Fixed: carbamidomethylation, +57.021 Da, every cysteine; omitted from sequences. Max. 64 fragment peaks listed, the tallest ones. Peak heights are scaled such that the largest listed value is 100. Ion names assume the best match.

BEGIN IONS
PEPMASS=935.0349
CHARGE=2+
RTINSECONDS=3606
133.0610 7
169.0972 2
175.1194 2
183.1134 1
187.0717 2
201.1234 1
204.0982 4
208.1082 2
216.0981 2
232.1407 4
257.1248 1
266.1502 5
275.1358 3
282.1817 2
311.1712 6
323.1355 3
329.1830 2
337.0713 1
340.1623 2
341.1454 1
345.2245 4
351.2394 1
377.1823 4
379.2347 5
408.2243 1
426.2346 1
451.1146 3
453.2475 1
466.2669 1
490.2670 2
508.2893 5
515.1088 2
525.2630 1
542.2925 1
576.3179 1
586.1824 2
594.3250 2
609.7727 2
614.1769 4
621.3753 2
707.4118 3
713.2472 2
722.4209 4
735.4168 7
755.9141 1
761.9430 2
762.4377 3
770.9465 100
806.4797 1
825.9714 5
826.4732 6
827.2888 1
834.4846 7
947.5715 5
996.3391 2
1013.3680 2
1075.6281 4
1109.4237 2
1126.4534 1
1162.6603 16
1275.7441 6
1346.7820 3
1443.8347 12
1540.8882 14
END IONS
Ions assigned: 175.1194 y1 +R; 232.1407 y2 +G; 345.2245 y3 +L; 508.2893 y4 +Y; 621.3753 y5 +L; 735.4168 y6 +N; 834.4846 y7 +V; 947.5715 y8 +L; 1075.6281 y9 +Q; 1162.6603 y10 +S; 1275.7441 y11 +L; 1346.7820 y12 +A; 1443.8347 y13 +P; 722.4209 y13²⁺; 1540.8882 y14 +P; 770.9465 y14²⁺; 201.1234 b2 +IS; 329.1830 b3 +Q; 426.2346 b4 +P; 594.3250 b6 +PA; 707.4118 b7 +L; 761.9430 y14-H2O²⁺; 762.4377 y14-NH3²⁺; 825.9714 y15-H2O²⁺; 183.1134 b2-H2O; 311.1712 b3-H2O; 408.2243 b4-H2O; 576.3179 b6-H2O; 169.0972 int(PA); 216.0981 int(SQ); 266.1502 int(PPA); 282.1817 int(PAL); 379.2347 int(PPAL); 466.2669 int(PPALS); 490.2670 int(VNLY); 826.4732 y15-H2O²⁺ isotope
Suggested sequence: ISQPPALSQLVNLYLGR, probability 0.99
Explained intensity: 80%; Cleavages seen: 15 of 16; Protein: Ribosome quality control complex subunit TCF25 (TCF25, Q9BQ70); Residues: 489-505; Taxon: Homo sapiens; Residues the ladder does not order: I1-S2

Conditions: The sample originates from Homo sapiens. Fragmented using HCD.